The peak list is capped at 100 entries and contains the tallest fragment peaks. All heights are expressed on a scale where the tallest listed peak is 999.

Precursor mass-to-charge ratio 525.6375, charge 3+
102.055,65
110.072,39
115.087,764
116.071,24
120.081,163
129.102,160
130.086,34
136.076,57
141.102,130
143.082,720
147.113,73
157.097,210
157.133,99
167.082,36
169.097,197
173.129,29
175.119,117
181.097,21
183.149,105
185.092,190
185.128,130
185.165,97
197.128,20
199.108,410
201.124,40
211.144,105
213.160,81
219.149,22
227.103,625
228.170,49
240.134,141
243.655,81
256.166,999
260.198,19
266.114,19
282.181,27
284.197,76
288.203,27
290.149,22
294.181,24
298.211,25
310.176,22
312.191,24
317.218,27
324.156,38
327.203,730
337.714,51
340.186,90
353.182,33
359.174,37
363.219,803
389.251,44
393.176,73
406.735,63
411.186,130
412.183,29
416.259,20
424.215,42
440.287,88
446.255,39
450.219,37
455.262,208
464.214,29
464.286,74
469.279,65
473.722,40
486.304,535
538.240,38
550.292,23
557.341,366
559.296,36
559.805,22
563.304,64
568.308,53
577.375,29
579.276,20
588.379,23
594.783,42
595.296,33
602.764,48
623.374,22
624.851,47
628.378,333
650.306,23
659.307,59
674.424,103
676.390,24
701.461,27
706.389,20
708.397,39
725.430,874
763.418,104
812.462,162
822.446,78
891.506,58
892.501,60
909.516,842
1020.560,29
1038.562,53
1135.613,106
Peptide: [Carbamyl]-VLALPEPSPAAPTLR, probability 0.99
Modified residues: carbamylation on the N-terminus; Elemental formula: C71H119N19O21; Monoisotopic mass: 1573.8828 Da; Precursor mass error: +5.0 ppm; Backbone bonds with an ion: 14 of 14; Protein match: Plectin (PLEC, Q15149); Residues: 1187-1201; Taxon: Homo sapiens
Peak labels: 256.17 -> b2+, 725.43 -> y7+, 909.52 -> y9+, 363.22 -> y7++, 115.09 -> a1+, 327.20 -> b3+, 143.08 -> b1+, 227.10 -> int(PE), 486.30 -> y4+, 199.11 -> int(PT), 557.34 -> y5+, 628.38 -> y6+, 157.10 -> int(PS-CO), 455.26 -> y9++, 169.10 -> int(PA), 185.09 -> int(PS), 812.46 -> y8+, 240.13 -> int(PAA), 411.19 -> int(PEPS), 185.13 -> int(LA), 141.10 -> int(PA-CO), 175.12 -> y1+, 1135.61 -> y11+, 211.14 -> int(LP), 183.15 -> int(LP-CO), 157.13 -> int(LA-CO), 340.19 -> int(LPE), 440.29 -> b4+, 243.66 -> y4++, 102.06 -> imm E, 469.28 -> y4-NH3+, 406.74 -> y8++, 891.51 -> y9-H2O+, 1038.56 -> y10+, 568.31 -> y11++, 228.17 -> a2+, 624.85 -> y12++, 389.25 -> y3+, 446.26 -> y9-H2O++, 324.16 -> int(PEP), 167.08 -> int(PS-H2O), 353.18 -> int(PSPA), 282.18 -> int(ALP), 288.20 -> y2+, 298.21 -> int(LAL), 312.19 -> int(PTL), 294.18 -> int(PTL-H2O), 181.10 -> int(PT-H2O), 579.28 -> int(PEPSPA)

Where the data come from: Species of origin: Homo sapiens. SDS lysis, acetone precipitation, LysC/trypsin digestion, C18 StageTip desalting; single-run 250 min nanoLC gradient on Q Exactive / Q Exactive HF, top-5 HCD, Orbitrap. Proteolysis was carried out with trypsin. Peptide fragmentation: HCD.